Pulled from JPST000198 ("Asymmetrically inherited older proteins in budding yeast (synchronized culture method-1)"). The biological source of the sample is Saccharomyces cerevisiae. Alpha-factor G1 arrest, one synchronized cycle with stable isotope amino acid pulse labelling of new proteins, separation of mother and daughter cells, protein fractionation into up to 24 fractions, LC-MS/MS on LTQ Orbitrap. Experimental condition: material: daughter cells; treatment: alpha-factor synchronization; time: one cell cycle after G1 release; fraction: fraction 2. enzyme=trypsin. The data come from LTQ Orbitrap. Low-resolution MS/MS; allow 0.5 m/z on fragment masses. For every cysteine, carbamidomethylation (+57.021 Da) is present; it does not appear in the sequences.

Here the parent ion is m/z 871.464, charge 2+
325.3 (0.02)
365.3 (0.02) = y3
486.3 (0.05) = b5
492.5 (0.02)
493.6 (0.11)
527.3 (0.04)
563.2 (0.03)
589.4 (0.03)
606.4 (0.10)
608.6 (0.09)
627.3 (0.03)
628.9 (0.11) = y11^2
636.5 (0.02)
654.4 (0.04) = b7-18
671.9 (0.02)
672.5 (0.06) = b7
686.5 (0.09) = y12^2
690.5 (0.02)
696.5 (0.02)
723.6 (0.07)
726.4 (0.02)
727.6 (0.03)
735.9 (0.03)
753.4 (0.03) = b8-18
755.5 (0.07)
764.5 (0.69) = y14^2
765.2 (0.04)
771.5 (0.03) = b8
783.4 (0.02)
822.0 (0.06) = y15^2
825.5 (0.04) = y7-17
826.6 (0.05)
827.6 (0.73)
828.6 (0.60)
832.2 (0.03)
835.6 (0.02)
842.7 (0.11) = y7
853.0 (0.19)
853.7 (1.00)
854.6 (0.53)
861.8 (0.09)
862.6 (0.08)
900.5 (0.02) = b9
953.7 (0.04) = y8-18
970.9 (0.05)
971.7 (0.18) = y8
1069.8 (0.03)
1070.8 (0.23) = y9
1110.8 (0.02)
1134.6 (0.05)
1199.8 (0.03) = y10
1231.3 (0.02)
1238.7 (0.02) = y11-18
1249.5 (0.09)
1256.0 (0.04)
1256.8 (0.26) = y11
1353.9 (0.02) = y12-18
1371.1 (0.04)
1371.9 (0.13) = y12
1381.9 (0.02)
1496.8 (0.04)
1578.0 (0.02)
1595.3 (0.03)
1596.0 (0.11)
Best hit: VDGVDGEVELDDK[Label:13C(6)]LVK[Label:13C(6)]
Assignment confidence: almost certain, 99%
Elemental formula: C62[13C]12H124N18O29; Calculated mass: 1740.9184 Da; Intensity explained: 32%; Bonds covered: 9 of 15; From protein: Glycine--tRNA ligase 1, mitochondrial (GRS1, P38088); Order not fixed by the main ion series: G3-V4, L10-K13, L14-K16